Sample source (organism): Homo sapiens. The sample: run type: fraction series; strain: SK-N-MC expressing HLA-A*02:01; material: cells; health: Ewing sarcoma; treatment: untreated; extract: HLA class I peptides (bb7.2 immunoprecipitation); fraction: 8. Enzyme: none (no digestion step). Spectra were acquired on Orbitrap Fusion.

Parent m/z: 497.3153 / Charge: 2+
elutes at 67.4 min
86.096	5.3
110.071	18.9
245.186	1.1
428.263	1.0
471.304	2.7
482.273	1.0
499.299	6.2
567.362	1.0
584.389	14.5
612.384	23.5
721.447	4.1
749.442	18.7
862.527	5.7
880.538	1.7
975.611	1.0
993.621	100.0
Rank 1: RLSAALHLL
Confidence in the match: good, 90%
Alternatives: TQRLLHLL (speculative, 10%)
Modified residues: none; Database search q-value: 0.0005; Source protein: Golgi apparatus protein 1 (GLG1, Q92896); Protein positions: 12-20; Neutral mass: 992.616 Da; Residues the ladder does not order: R1-A4
Fragment matches under the best match: y2 at 245.186; b4 at 428.263; b5 at 499.299; b6 at 612.384; b7 at 749.442; b8 at 862.527; b5-17 at 482.273; a5 at 471.304; a6 at 584.389; a7 at 721.447; prec at 993.621; immonium L/I at 86.096; immonium H at 110.071